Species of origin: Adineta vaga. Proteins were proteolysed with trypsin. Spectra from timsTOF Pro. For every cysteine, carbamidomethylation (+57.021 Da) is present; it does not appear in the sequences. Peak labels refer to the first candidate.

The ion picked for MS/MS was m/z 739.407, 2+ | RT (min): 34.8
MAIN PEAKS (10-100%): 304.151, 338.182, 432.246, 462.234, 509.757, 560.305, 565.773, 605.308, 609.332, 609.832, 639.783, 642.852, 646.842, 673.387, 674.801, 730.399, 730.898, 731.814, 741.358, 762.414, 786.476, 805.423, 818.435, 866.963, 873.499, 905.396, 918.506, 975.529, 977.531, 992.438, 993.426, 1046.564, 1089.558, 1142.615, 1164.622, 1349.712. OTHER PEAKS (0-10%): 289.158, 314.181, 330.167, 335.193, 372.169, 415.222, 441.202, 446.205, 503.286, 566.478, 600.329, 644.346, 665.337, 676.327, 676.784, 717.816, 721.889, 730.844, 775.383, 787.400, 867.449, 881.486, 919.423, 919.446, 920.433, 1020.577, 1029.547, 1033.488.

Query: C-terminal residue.
Lysine, written K.

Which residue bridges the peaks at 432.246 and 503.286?
The separation is 71.040, consistent with alanine (A) at residue mass 71.037.

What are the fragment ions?
y3	335.193
y4	432.246
y5	503.286
y6	560.305
y7	673.387
y9	873.499
y10	1020.577
y12	1164.622
y13++	646.842
y14	1349.712
b3	314.181
b6	605.308
b8	805.423
b9	918.506
b10	975.529
b11	1046.564
y4-NH3	415.222
b5-NH3	441.202
b8-H2O	787.400
b11-NH3	1029.547
parent-H2O++	730.399
parent-NH3++	730.898

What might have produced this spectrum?
KGQGSFTVLGAPTSK
Match confidence: 99%

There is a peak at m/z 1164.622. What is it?
You are looking at y12 at m/z 1164.622, which corresponds to the last 12 residues (GSFTVLGAPTSK), charge 1+.

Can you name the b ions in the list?
b3, b6, b8, b9, b10 and b11.